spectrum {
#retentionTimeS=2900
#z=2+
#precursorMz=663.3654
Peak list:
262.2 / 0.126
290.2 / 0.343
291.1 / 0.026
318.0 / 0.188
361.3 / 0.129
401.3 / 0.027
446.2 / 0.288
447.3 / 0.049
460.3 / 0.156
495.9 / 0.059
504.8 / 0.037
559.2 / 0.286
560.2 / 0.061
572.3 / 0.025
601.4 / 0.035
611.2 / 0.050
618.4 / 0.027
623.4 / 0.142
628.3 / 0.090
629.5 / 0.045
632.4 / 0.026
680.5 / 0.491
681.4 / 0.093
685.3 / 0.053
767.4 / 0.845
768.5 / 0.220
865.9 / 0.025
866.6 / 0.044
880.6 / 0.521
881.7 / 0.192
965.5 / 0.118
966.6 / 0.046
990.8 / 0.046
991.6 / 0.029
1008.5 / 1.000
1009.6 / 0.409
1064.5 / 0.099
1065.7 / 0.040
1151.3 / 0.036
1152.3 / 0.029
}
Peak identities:
m/z 262.2: y2+
m/z 361.3: y3+
m/z 460.3: y4+
m/z 623.4: y5+
m/z 680.5: y6+
m/z 767.4: y7+
m/z 880.6: y8+
m/z 1008.5: y9+
m/z 504.8: y9++
m/z 318.0: b2+
m/z 446.2: b3+
m/z 559.2: b4+
m/z 866.6: b7+
m/z 965.5: b8+
m/z 1064.5: b9+
m/z 495.9: y9-H2O++
m/z 628.3: b5-H2O+
m/z 685.3: b6-H2O+
m/z 290.2: a2+
m/z 618.4: a5+
m/z 447.3: b3+ M+1
m/z 560.2: b4+ M+1
m/z 681.4: y6+ M+1
m/z 768.5: y7+ M+1
m/z 881.7: y8+ M+1
m/z 966.6: b8+ M+1
m/z 1009.6: y9+ M+1
m/z 1065.7: b9+ M+1
Peptide call: (cam)-FLQISGYVVSR, probability 70%

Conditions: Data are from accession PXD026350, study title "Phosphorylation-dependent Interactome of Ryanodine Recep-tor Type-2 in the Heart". The sample is from Mus musculus. Ventricular lysates immunoprecipitated (anti-RyR2, IgG or beads only) on Protein G agarose, SDS-PAGE, lanes cut into 10 slices, in-gel digestion; nanoLC-MS/MS on LTQ Orbitrap Discovery; MaxQuant LFQ and Proteome Discoverer PSM counts. Conditions of this sample: material: heart ventricle lysate; treatment: anti-RyR2 antibody. Proteolytic enzyme: trypsin. MS instrument: LTQ Orbitrap Discovery | fragmentation: CID. Expect fragment mass errors of up to 0.5 m/z.